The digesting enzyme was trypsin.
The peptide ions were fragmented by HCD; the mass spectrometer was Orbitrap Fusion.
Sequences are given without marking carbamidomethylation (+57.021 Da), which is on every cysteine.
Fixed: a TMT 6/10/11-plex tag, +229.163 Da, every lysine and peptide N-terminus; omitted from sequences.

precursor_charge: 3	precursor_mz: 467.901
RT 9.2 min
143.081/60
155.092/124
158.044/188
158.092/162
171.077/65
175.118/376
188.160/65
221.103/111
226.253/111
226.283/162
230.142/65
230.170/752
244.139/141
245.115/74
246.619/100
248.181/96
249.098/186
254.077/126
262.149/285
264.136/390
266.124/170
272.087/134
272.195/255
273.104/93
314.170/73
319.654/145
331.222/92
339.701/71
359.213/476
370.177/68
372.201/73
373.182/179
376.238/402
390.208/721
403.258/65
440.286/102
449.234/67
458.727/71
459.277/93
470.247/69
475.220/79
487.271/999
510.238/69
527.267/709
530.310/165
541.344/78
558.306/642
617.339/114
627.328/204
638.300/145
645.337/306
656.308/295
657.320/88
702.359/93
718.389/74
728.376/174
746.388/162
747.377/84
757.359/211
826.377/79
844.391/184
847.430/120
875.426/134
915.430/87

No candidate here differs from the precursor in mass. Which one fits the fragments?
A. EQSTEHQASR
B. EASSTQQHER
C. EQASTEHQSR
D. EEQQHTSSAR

C. b and y ions matched to peaks: 5 for A, 2 for B, 15 for C and 2 for D.

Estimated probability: 99%
Annotated peaks: 487.271: b2, 230.170: cleaved tag, 390.208: y3, 527.267: y4, 558.306: b3, 359.213: b1, 264.136: y4 2+, 175.118: y1, 645.337: b4, 656.308: y5, 262.149: y2, 757.359: y6, 627.328: b4-H2O, 844.391: y7, 373.182: y3-NH3, 728.376: b5-H2O, 266.124: internal-HQ, 530.310: a3, 746.388: b5, 158.092: y1-NH3, 319.654: y5-H2O 2+, 638.300: y5-H2O, 244.139: y2-H2O, 875.426: b6, 847.430: a6, 617.339: a4, 459.277: a2, 331.222: a1, 915.430: y8, 826.377: y7-H2O, 718.389: a5, 372.201: y3-H2O, 510.238: y4-NH3, 470.247: b2-NH3, 370.177: y6-H2O 2+